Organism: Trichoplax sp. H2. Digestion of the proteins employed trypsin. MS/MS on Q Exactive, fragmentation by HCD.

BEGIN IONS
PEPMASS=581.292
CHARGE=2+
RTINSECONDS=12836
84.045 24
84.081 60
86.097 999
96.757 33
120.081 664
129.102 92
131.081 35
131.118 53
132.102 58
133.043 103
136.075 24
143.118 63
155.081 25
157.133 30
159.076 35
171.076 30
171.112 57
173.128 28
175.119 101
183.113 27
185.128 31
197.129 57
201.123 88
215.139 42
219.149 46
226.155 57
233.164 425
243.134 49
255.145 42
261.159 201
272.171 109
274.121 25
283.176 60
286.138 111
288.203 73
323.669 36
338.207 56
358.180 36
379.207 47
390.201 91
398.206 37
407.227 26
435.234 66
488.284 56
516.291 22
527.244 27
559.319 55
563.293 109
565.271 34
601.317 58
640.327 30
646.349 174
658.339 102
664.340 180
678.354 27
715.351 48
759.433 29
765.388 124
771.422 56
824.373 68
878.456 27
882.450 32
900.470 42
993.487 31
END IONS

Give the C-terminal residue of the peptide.
R, that is, arginine.

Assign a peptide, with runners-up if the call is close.
[-17.0265]-QILC[+57.0215]TGAYPR
ID confidence: confident

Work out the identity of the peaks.
* 84.045 = a1
* 86.097 = imm. L/I
* 133.043 = imm. C(cam)
* 136.075 = imm. Y
* 175.119 = y1
* 197.129 = a2
* 255.145 = y2-NH3
* 272.171 = y2
* 323.669 = y6-H2O^2
* 338.207 = b3
* 435.234 = y3
* 563.293 = y5
* 664.340 = y6
* 824.373 = y7